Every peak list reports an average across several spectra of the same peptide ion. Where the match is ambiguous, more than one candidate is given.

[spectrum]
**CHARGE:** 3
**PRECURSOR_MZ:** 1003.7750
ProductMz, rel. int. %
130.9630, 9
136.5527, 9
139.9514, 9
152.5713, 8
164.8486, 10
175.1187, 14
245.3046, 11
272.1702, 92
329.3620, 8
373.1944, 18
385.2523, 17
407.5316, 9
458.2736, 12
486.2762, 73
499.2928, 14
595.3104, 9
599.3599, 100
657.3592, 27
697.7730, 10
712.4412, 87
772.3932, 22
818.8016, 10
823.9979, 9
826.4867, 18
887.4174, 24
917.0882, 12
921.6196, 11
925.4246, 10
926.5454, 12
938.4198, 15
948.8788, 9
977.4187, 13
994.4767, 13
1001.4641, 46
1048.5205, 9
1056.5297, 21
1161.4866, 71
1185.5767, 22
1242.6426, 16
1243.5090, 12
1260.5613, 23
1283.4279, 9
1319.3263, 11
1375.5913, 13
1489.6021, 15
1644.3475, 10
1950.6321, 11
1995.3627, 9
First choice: [iTRAQ4plex]-NNILINDDEGMM[Oxidation]NDVC[Carbamidomethyl]NDDGTNLPR
Probability correct: 0.50
Next best: [iTRAQ4plex]-NNILINDDEGM[Oxidation]MNDVC[Carbamidomethyl]NDDGTNLPR (0.45)
Localization is not certain.
Annotation (top candidate):
175.1187  y1
272.1702  y2
373.1944  b2
385.2523  y3
458.2736  a3
486.2762  b3
499.2928  y4
599.3599  b4
657.3592  y6
712.4412  b5
772.3932  y7
826.4867  b6
887.4174  y8
1001.4641  y9
1056.5297  b8
1161.4866  y10
1185.5767  b9
1243.5090  y11-17
1260.5613  y11
1375.5913  y12
1489.6021  y13

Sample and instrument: The analysed material came from Plasmodium falciparum. Spectra were acquired by HCD fragmentation.